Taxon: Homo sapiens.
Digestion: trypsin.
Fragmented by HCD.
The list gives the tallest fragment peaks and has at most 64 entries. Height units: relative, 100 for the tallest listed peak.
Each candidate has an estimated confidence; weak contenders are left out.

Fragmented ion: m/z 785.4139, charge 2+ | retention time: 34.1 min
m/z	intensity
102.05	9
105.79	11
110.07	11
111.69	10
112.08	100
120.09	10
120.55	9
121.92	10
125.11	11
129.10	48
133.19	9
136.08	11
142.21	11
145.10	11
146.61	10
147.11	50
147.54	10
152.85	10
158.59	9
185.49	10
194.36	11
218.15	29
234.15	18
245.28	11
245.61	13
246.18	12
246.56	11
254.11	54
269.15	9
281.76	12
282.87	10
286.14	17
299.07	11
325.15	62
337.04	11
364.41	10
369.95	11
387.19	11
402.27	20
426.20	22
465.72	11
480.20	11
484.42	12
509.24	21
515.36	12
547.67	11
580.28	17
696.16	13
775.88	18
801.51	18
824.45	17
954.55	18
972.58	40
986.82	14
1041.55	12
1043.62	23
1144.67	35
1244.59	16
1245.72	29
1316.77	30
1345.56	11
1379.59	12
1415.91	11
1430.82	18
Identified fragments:
  147.11 y1 +K
  218.15 y2 +A
  402.27 y4 +AI
  515.36 y5 +L
  254.11 b2 +(ac)-PN
  325.15 b3 +A
  426.20 b4 +T
  129.10 y1-H2O
  954.55 y10-H2O
  509.24 b5-H2O
  580.28 b6-H2O
  112.08 a1
Candidate sequences:
1) (ac)-PNATTANGNTALAIAK - 90%
Calculated mass: 1568.8158 Da
Matched intensity: 39%
Precursor neutral mass: 1568.813 Da